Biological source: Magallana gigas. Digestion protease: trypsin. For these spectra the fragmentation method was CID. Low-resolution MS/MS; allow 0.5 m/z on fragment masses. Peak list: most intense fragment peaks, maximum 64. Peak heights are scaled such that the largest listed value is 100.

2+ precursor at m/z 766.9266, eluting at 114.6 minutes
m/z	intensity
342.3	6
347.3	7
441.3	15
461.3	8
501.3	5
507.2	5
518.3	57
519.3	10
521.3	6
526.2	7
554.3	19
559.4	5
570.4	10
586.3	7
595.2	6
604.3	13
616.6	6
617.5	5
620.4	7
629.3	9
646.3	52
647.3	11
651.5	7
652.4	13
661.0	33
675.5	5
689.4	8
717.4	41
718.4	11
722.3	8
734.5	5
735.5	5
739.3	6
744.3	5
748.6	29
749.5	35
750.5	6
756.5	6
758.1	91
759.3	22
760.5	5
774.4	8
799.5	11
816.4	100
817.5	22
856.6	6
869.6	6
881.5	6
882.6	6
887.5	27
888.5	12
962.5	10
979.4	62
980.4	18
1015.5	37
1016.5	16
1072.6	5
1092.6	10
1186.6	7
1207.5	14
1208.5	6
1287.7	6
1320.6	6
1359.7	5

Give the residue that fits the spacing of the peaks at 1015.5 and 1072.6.
The difference is 57.1, which corresponds to glycine (G), residue mass 57.0.

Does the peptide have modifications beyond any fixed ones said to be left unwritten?
Nope.

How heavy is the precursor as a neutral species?
It comes to 1531.839 Da, via (m/z − 1.00728) × 2.

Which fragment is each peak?
y3 +TAR	347.3
y4 +N	461.3
y5 +G	518.3
y6 +Q	646.3
y8 +GL	816.4
y9 +Y	979.4
y10 +L	1092.6
y11 +D	1207.5
y11++	604.3
y12 +L	1320.6
y12++	661.0
b4	441.3
b5 +L	554.3
b6 +Y	717.4
b7 +G	774.4
b8 +L	887.5
b9 +Q	1015.5
b10 +G	1072.6
b11 +N	1186.6
b12 +T	1287.7
y5-NH3	501.3
y6-NH3	629.3
y8-NH3	799.5
y9-NH3	962.5
y11-H2O++	595.2
b7-H2O	756.5
b8-H2O	869.6
a5	526.2
a6	689.4
parent-H2O++	758.1
y5 isotope	519.3
y6 isotope	647.3
b6 isotope	718.4
y8 isotope	817.5
b8 isotope	888.5
y9 isotope	980.4
b9 isotope	1016.5
y11 isotope	1208.5

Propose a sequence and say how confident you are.
LVLDLYGLQGNTAR [99%]

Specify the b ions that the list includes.
b4, b5, b6, b7, b8, b9, b10, b11 and b12.

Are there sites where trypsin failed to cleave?
None were missed.